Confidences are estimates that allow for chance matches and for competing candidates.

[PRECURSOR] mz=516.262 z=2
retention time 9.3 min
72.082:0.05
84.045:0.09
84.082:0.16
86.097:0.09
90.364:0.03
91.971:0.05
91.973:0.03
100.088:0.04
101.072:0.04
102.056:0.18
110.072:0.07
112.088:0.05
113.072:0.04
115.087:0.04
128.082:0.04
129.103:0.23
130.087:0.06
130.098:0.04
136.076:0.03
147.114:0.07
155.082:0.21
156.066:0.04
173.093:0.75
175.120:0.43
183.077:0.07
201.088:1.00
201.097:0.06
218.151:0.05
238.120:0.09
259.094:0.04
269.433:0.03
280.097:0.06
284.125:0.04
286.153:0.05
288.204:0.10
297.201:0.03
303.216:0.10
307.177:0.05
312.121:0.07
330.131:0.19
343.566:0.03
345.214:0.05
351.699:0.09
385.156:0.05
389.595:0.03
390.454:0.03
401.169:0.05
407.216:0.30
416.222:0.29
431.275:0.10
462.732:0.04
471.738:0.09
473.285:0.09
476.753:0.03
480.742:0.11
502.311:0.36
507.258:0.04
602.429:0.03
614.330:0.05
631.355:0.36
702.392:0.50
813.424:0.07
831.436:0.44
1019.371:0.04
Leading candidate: AEEAEAQKR
Reliability: near certain, 99%
Lower-ranked matches: none
Chemical formula: C41H70N14O17; Theoretical neutral mass: 1030.5043 Da; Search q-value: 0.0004; From protein: Plectin (PLEC, Q15149); Protein positions: 1619-1627; Species: Homo sapiens
Peak annotations:
84.045: imm E-H2O
84.082: imm K-NH3
101.072: imm Q
102.056: imm E
112.088: imm R-NH3
173.093: a2+
175.120: y1+
183.077: b2-H2O+
201.088: b2+
259.094: EE internal
303.216: y2+
307.177: y5-H2O++
312.121: b3-H2O+
330.131: b3+
351.699: y6++
401.169: b4+
407.216: y7-H2O++
416.222: y7++
431.275: y3+
471.738: y8-H2O++
480.742: y8++
502.311: y4+
507.258: prec-H2O++
614.330: y5-NH3+
631.355: y5+
702.392: y6+
813.424: y7-H2O+
831.436: y7+

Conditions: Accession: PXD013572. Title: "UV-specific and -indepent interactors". Organism: Homo sapiens. Sample details: strain: U2OS Flp-In/T-REx; material: cells, chromatin-enriched fraction; treatment: UV-C irradiation; dose: 20 J/m2; time: 1 h after UV; medium: DMEM with 10% fetal bovine serum. Proteolytic enzyme: trypsin. MS instrument: Q Exactive | fragmentation: HCD.